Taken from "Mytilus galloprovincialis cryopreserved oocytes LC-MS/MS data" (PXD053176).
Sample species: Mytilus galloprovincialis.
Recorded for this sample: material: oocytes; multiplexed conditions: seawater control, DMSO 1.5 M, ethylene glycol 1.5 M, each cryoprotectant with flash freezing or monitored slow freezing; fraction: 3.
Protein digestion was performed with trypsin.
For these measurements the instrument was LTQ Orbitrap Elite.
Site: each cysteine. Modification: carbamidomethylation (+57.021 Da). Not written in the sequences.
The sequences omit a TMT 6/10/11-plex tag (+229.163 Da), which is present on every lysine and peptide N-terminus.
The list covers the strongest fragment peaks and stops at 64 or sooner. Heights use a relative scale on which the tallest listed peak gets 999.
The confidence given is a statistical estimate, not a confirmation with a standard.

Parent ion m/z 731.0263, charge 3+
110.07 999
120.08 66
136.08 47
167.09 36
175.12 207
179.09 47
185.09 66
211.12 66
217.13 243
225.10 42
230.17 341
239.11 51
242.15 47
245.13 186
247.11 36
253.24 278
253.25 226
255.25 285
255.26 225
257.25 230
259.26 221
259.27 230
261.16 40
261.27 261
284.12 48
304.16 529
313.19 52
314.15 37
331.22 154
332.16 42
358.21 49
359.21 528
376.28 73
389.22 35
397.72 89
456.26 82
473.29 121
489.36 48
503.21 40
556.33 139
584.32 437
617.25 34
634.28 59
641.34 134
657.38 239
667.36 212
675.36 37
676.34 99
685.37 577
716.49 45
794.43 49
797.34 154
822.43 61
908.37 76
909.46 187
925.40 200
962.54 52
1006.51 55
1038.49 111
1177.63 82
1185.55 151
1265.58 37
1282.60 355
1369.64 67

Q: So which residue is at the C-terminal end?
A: Arginine, symbol R.

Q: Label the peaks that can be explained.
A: y1 (175.12); y2 (304.16); y5 (634.28); y6 (797.34); y7 (925.40); y8 (1038.49); y9 (1185.55); y10 (1282.60); y11 (1369.64); b1 (359.21); b2 (456.26); b3 (584.32); b4 (685.37); b5 (822.43); b6 (909.46); b7 (1006.51); y4-NH3 (503.21); y5-NH3 (617.25); y7-NH3 (908.37); y10-NH3 (1265.58); b4-H2O (667.36); a1 (331.22); a3 (556.33); a4 (657.38); a5 (794.43); int. SP (185.09); int. TH-CO (211.12); int. PF-CO (217.13); int. HS (225.10); int. TH (239.11); int. LQ (242.15); int. PF (245.13); int. SPF-H2O (314.15); int. SPF (332.16); int. PFL (358.21); int. FLQ (389.22); Imm-H (110.07); Imm-F (120.08); Imm-Y (136.08); whole tag (230.17)

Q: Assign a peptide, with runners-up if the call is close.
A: EPQTHSPFLQYNTDER
ID confidence: 0.99